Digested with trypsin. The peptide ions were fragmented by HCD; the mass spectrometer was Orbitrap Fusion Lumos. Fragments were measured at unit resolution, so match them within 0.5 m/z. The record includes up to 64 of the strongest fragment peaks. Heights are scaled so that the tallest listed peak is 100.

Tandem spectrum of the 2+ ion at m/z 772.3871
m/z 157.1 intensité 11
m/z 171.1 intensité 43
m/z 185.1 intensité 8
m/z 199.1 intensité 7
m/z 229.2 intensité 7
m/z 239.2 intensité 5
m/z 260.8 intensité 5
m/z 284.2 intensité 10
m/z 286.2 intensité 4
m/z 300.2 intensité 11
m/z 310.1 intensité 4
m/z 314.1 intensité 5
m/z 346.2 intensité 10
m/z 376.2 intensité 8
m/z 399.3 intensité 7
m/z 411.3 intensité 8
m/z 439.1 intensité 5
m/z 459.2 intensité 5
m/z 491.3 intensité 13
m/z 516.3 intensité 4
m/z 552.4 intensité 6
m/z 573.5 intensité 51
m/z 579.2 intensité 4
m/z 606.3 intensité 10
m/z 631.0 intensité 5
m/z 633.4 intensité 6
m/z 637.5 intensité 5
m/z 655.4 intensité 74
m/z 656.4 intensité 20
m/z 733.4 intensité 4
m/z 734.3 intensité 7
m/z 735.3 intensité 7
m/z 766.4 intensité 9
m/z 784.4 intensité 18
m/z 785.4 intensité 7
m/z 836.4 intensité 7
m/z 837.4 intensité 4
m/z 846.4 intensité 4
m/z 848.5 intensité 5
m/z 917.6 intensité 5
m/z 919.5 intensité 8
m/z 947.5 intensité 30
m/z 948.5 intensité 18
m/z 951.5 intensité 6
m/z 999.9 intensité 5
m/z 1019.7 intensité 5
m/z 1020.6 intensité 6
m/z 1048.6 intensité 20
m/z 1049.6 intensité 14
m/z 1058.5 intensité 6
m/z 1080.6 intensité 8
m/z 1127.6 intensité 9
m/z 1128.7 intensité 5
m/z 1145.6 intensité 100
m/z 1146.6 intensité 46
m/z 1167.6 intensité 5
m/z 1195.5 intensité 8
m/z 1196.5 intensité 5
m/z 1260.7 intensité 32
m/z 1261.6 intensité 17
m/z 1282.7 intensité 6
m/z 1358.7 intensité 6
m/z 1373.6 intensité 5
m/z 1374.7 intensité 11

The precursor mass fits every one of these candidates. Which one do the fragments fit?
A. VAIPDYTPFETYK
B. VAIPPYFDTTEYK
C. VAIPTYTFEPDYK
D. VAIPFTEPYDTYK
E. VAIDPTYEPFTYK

Which one? E, VAIDPTYEPFTYK. Count the b and y ions that match: 9 for A, 7 for B, 7 for C, 7 for D and 14 for E.

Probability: 0.99
What each peak is: b2 171.1 | b3 284.2 | y2 310.1 | b4 399.3 | y3 411.3 | y9²⁺ 573.5 | y10²⁺ 631.0 | y5 655.4 | y5 iso1 656.4 | y6-H2O 766.4 | y6 784.4 | y6 iso1 785.4 | y7 947.5 | y7 iso1 948.5 | y8 1048.6 | y8 iso1 1049.6 | y9-H2O 1127.6 | y9-H2O iso1 1128.7 | y9 1145.6 | y9 iso1 1146.6 | y10 1260.7 | y10 iso1 1261.6 | y11 1373.6